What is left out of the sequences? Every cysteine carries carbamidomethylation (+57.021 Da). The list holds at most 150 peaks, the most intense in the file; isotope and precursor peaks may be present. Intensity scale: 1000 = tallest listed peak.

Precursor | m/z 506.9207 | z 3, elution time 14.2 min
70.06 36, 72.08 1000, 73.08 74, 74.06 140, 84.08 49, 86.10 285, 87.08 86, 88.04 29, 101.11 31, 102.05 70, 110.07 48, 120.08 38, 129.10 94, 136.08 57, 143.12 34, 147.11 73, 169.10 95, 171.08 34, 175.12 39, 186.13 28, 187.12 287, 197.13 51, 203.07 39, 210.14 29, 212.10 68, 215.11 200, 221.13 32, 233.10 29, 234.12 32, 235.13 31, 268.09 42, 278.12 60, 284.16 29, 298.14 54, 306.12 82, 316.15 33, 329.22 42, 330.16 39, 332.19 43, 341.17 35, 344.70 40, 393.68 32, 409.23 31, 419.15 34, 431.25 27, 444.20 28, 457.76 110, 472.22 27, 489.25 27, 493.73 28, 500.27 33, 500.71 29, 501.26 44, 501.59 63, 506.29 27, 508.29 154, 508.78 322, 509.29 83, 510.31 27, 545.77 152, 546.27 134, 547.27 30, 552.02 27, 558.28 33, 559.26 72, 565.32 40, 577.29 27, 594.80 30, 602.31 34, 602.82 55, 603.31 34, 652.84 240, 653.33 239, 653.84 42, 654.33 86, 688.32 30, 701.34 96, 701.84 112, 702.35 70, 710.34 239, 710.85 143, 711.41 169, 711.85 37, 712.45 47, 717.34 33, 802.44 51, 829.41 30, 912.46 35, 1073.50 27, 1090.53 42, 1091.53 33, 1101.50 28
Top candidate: VDTINFDRPENAK
Probability correct: 0.99
Modifications: none | Chemical formula: C65H103N19O23 | Theoretical neutral mass: 1517.7474 Da | Intensity explained: 50% | Bond coverage: 8 of 12 | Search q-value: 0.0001 | Source protein: Transcription termination factor Rho (rho, A0ABR6V9X7) | Order taken from the database: N5-F6, D7-R8, P9-E10, N11-A12
Fragment assignments: 70.06 [imm(P)] | 72.08 [imm(V)] | 73.08 [imm(V) iso1] | 74.06 [y1^2] | 84.08 [imm(K-NH3)] | 86.10 [imm(L/I)] | 88.04 [imm(D)] | 101.11 [imm(K)] | 102.05 [imm(E)] | 120.08 [imm(F)] | 129.10 [y1-H2O] | 147.11 [y1] | 298.14 [b3-H2O] | 316.15 [b3] | 330.16 [int DTI] | 332.19 [y3] | 444.20 [y4-NH3] | 545.77 [y9^2] | 546.27 [y9^2 iso1] | 558.28 [y5] | 602.31 [y10^2] | 652.84 [y11^2] | 653.33 [y11^2 iso1] | 653.84 [y11^2 iso2] | 701.34 [y12-H2O^2] | 701.84 [y12-NH3^2] | 702.35 [y12-NH3^2 iso1] | 710.34 [y12^2] | 829.41 [y7] | 1073.50 [y9-NH3] | 1090.53 [y9]

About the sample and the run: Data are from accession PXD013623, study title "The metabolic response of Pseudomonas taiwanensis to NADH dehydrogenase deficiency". The sample under study is from Pseudomonas taiwanensis. Sample conditions: strain: VLB120; material: cells. Peptides were generated by digestion with trypsin. MS instrument: 6550 iFunnel Q-TOF LC/MS.